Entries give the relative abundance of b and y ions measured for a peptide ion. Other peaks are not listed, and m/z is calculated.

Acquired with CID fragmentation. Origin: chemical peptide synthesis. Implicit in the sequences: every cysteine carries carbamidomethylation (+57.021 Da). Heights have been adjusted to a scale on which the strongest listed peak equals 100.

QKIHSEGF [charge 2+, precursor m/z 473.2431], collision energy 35
166.086 (42) <y1>
223.108 (50) <y2>
257.161 (17) <b2>
345.166 (17) <y6(2+)>
352.150 (8) <y3>
362.193 (17) <b6(2+)>
370.245 (17) <b3>
390.704 (83) <b7(2+)>
409.214 (8) <y7(2+)>
439.182 (100) <y4>
507.304 (33) <b4>
576.241 (42) <y5>
689.325 (58) <y6>
723.378 (17) <b6>

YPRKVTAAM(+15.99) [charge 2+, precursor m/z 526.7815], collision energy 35
166.053 (20) <y1>
237.090 (25) <y2>
261.123 (2) <b2>
273.163 (1) <b4(2+)>
308.127 (7) <y3>
318.673 (1) <y6(2+)>
373.221 (5) <b6(2+)>
396.723 (7) <y7(2+)>
409.175 (27) <y4>
417.224 (14) <b3>
444.259 (100) <b8(2+)>
445.250 (27) <y8(2+)>
508.244 (25) <y5>
545.319 (9) <b4>
636.339 (7) <y6>
644.388 (29) <b5>
745.436 (13) <b6>
792.440 (5) <y7>
816.473 (32) <b7>
887.510 (53) <b8>
889.492 (2) <y8>

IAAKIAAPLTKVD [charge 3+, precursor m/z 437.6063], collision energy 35
185.128 (6) <b2>
256.166 (1) <b3>
320.213 (13) <b7(2+)>
336.700 (100) <y6(2+)>
361.208 (2) <y3>
368.739 (20) <b8(2+)>
372.219 (6) <y7(2+)>
384.261 (2) <b4>
425.281 (3) <b9(2+)>
462.256 (21) <y4>
497.345 (2) <b5>
563.845 (33) <y11(2+)>
568.382 (3) <b6>
575.340 (11) <y5>
589.387 (3) <b12(2+)>
599.364 (17) <y12(2+)>
639.419 (53) <b7>
672.393 (14) <y6>

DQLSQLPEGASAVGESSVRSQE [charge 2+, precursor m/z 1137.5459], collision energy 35
357.177 (1) <b3>
444.209 (2) <b4>
519.252 (10) <y4>
572.267 (2) <b5>
618.321 (2) <y5>
682.326 (1) <y14(2+)>
685.352 (25) <b6>
705.353 (6) <y6>
792.385 (14) <y7>
795.374 (6) <y16(2+)>
851.916 (5) <y17(2+)>
911.447 (3) <b8>
915.945 (4) <y18(2+)>
921.427 (4) <y8>
956.474 (2) <b19(2+)>
959.461 (12) <y19(2+)>
968.468 (3) <b9>
978.449 (53) <y9>
1016.003 (10) <y20(2+)>
1039.505 (11) <b10>
1064.019 (22) <b21(2+)>
1077.517 (16) <y10>
1080.032 (14) <y21(2+)>
1126.537 (3) <b11>
1148.554 (9) <y11>
1197.575 (6) <b12>
1235.586 (21) <y12>
1296.643 (25) <b13>
1306.623 (5) <y13>
1353.664 (2) <b14>
1363.645 (15) <y14>
1482.707 (7) <b15>
1492.687 (2) <y15>
1569.739 (3) <b16>
1589.740 (100) <y16>
1702.824 (14) <y17>
1755.840 (5) <b18>
1830.883 (2) <y18>
1911.941 (2) <b19>
1917.915 (2) <y19>

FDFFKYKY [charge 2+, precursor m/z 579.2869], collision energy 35
182.081 (15) <y1>
263.103 (38) <b2>
310.176 (9) <y2>
374.705 (2) <y5(2+)>
410.171 (20) <b3>
448.239 (100) <y6(2+)>
473.239 (20) <y3>
488.750 (44) <b7(2+)>
505.753 (24) <y7(2+)>
557.239 (15) <b4>
601.334 (23) <y4>
685.334 (8) <b5>
748.403 (40) <y5>
848.398 (21) <b6>
895.471 (52) <y6>
976.493 (29) <b7>
1010.498 (11) <y7>

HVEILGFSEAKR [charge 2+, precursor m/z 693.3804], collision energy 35
237.135 (27) <b2>
303.214 (2) <y2>
366.177 (13) <b3>
374.251 (6) <y3>
397.711 (1) <y7(2+)>
442.237 (2) <b8(2+)>
454.253 (4) <y8(2+)>
479.261 (28) <b4>
503.294 (6) <y4>
506.759 (2) <b9(2+)>
510.795 (3) <y9(2+)>
542.277 (2) <b10(2+)>
575.317 (11) <y10(2+)>
590.326 (17) <y5>
592.345 (41) <b5>
606.325 (2) <b11(2+)>
624.851 (32) <y11(2+)>
649.367 (11) <b6>
737.394 (17) <y6>
794.416 (88) <y7>
796.435 (17) <b7>
883.467 (4) <b8>
907.500 (52) <y8>
1012.510 (6) <b9>
1020.584 (29) <y9>
1083.547 (5) <b10>
1149.626 (100) <y10>
1211.642 (14) <b11>
1248.695 (9) <y11>

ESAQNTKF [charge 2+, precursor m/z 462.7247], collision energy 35
166.086 (100) <y1>
217.082 (3) <b2>
288.119 (2) <b3>
294.181 (28) <y2>
319.169 (4) <y5(2+)>
354.687 (13) <y6(2+)>
380.185 (9) <b7(2+)>
395.229 (26) <y3>
398.203 (31) <y7(2+)>
416.178 (2) <b4>
509.272 (48) <y4>
530.221 (1) <b5>
631.268 (4) <b6>
637.330 (10) <y5>
708.367 (9) <y6>
759.363 (22) <b7>
795.400 (2) <y7>

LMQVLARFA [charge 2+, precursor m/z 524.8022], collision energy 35
237.123 (13) <y2>
245.132 (5) <b2>
373.190 (12) <b3>
393.224 (21) <y3>
402.740 (20) <y7(2+)>
406.744 (19) <b7(2+)>
464.262 (28) <y4>
468.260 (6) <y8(2+)>
472.259 (18) <b4>
480.278 (100) <b8(2+)>
577.346 (20) <y5>
585.343 (17) <b5>
656.380 (10) <b6>
676.414 (16) <y6>
804.473 (24) <y7>
812.481 (29) <b7>
959.549 (2) <b8>

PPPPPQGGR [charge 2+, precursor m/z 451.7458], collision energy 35
195.113 (6) <b2>
257.640 (3) <y5(2+)>
306.167 (17) <y6(2+)>
354.693 (100) <y7(2+)>
403.219 (38) <y8(2+)>
514.273 (5) <y5>
611.326 (7) <y6>
708.379 (26) <y7>
805.432 (2) <y8>

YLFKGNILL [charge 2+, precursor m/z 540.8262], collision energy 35
245.186 (13) <y2>
277.155 (17) <b2>
418.737 (14) <b7(2+)>
424.223 (5) <b3>
475.279 (100) <b8(2+)>
529.334 (2) <y5>
552.318 (5) <b4>
657.429 (4) <y6>
723.382 (3) <b6>
804.498 (43) <y7>
836.466 (69) <b7>
949.551 (29) <b8>

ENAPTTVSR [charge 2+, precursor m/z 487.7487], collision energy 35
175.119 (6) <y1>
244.093 (8) <b2>
262.151 (85) <y2>
315.130 (12) <b3>
330.687 (100) <y6(2+)>
361.219 (33) <y3>
366.206 (14) <y7(2+)>
423.227 (2) <y8(2+)>
462.267 (26) <y4>
563.315 (12) <y5>
660.367 (80) <y6>
713.346 (2) <b7>
731.405 (13) <y7>